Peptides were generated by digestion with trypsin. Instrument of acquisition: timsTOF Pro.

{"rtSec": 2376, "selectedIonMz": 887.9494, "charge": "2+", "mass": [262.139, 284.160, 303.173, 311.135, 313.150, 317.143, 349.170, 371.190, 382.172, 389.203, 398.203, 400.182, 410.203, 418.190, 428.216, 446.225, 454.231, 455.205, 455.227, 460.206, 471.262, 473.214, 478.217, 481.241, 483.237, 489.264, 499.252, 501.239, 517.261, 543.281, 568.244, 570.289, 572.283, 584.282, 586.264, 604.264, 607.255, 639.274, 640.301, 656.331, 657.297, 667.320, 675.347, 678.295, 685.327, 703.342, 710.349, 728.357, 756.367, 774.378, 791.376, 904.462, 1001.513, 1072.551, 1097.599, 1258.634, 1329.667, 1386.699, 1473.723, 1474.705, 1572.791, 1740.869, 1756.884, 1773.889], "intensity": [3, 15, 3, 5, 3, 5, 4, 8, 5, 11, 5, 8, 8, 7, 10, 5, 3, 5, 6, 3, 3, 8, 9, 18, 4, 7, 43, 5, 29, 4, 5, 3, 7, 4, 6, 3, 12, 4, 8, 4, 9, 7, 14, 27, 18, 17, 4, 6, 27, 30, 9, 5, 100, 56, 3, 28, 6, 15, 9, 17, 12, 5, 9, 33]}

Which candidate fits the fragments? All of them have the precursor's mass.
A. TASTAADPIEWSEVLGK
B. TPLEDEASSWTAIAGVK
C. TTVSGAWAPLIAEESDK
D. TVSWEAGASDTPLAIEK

Answer: C (TTVSGAWAPLIAEESDK).

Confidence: 99%
Explained peaks: 262.139 y2; 284.160 b3-H2O; 349.170 y3; 371.190 b4-H2O; 389.203 b4; 428.216 b5-H2O; 446.225 b5; 460.206 y4-H2O; 478.217 y4; 489.264 a6; 499.252 b6-H2O; 517.261 b6; 607.255 y5; 656.331 y12-H2O²⁺; 675.347 a7; 678.295 y6; 685.327 b7-H2O; 703.342 b7; 728.357 y14-H2O²⁺; 756.367 b8-H2O; 774.378 b8; 791.376 y7; 904.462 y8; 1001.513 y9; 1072.551 y10; 1097.599 b11; 1258.634 y11; 1329.667 y12; 1386.699 y13; 1473.723 y14; 1572.791 y15